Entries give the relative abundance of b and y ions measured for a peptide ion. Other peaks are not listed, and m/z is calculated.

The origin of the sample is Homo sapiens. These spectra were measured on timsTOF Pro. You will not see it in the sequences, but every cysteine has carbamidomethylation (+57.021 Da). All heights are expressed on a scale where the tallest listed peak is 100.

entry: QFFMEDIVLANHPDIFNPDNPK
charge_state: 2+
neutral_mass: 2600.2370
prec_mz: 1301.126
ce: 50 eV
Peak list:
{358.208, 100} = y3
{570.288, 81} = y5
{684.331, 56} = y6
{831.400, 31} = y7
{944.484, 13} = y8
{1156.563, 56} = y10

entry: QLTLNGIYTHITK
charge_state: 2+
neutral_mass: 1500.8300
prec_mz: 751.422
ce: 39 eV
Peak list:
{242.150, 55} = b2
{248.160, 72} = y2
{343.198, 56} = b3
{361.245, 18} = y3
{456.282, 29} = b4
{498.303, 10} = y4
{570.325, 26} = b5
{599.351, 39} = y5
{627.346, 11} = b6
{762.414, 100} = y6
{875.499, 13} = y7
{932.520, 30} = y8
{1046.563, 32} = y9
{1159.647, 17} = y10
{1260.695, 22} = y11

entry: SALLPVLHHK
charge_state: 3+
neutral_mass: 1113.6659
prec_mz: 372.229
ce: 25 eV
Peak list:
{267.661, 34} = y4++
{272.160, 18} = b3
{284.172, 45} = y2
{365.722, 100} = y6++
{385.245, 20} = b4
{421.231, 35} = y3
{422.264, 35} = y7++
{534.315, 58} = y4
{633.383, 51} = y5
{730.436, 50} = y6

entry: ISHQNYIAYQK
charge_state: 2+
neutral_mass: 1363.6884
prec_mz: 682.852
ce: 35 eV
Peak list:
{201.123, 30} = b2
{275.171, 24} = y2
{338.182, 27} = b3
{438.235, 100} = y3
{466.241, 16} = b4
{509.272, 38} = y4
{580.284, 15} = b5
{622.356, 49} = y5
{743.347, 66} = b6
{785.419, 24} = y6
{856.431, 22} = b7
{899.462, 24} = y7
{927.468, 40} = b8
{1027.521, 21} = y8
{1090.532, 25} = b9
{1164.580, 27} = y9
{1218.590, 25} = b10

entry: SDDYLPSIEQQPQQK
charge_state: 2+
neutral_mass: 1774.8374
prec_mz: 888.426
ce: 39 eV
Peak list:
{203.066, 79} = b2
{275.171, 34} = y2
{318.093, 54} = b3
{481.157, 47} = b4
{500.283, 61} = y4
{594.241, 100} = b5
{628.341, 19} = y5
{756.400, 16} = y6
{885.442, 34} = y7
{1085.559, 37} = y9
{1182.611, 48} = y10
{1276.569, 31} = b11
{1295.695, 37} = y11

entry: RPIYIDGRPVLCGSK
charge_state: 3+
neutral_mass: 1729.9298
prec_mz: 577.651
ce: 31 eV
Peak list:
{291.166, 28} = y3
{367.245, 23} = b3
{451.197, 26} = y4
{486.275, 56} = b8++
{487.266, 100} = y9++
{530.309, 46} = b4
{534.801, 30} = b9++
{544.779, 59} = y10++
{564.281, 51} = y5
{584.335, 27} = b10++
{640.877, 34} = b11++
{643.393, 25} = b5
{682.853, 19} = y12++
{720.893, 29} = b12++
{739.395, 26} = y13++
{749.403, 36} = b13++
{758.420, 79} = b6
{760.402, 46} = y7
{787.922, 29} = y14++
{792.919, 15} = b14++
{815.441, 12} = b7
{971.542, 12} = b8
{973.525, 7} = y9
{1068.595, 20} = b9
{1088.552, 5} = y10
{1201.636, 11} = y11

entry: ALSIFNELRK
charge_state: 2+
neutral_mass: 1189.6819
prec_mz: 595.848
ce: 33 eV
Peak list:
{272.160, 14} = b3
{303.214, 18} = y2
{416.298, 15} = y3
{545.341, 18} = y4
{659.383, 46} = y5
{806.452, 100} = y6
{888.483, 14} = b8
{919.536, 23} = y7
{1006.568, 54} = y8
{1044.584, 3} = b9

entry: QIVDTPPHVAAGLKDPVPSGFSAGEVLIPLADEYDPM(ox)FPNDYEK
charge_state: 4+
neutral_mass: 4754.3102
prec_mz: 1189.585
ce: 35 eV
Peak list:
{439.219, 66} = y3
{578.753, 100} = y9++
{636.266, 66} = y10++
{765.341, 60} = y6
{869.978, 66} = b17++
{912.410, 25} = y7
{980.419, 72} = y16++
{1129.600, 13} = b11
{1156.498, 38} = y9
{1398.750, 53} = b28++

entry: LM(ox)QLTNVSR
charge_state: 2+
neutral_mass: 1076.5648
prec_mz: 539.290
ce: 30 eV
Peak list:
{261.127, 29} = b2
{262.151, 52} = y2
{361.219, 29} = y3
{389.185, 27} = b3
{475.262, 41} = y4
{502.269, 10} = b4
{576.310, 100} = y5
{689.394, 83} = y6
{817.453, 75} = y7
{964.488, 11} = y8

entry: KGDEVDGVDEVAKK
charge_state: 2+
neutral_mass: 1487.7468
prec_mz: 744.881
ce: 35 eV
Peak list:
{301.151, 25} = b3
{445.313, 59} = y4
{529.262, 98} = b5
{644.289, 14} = b6
{689.383, 44} = y6
{800.378, 49} = b8
{845.473, 23} = y8
{915.405, 100} = b9
{960.500, 46} = y9
{1059.568, 11} = y10
{1188.611, 28} = y11
{1214.554, 10} = b12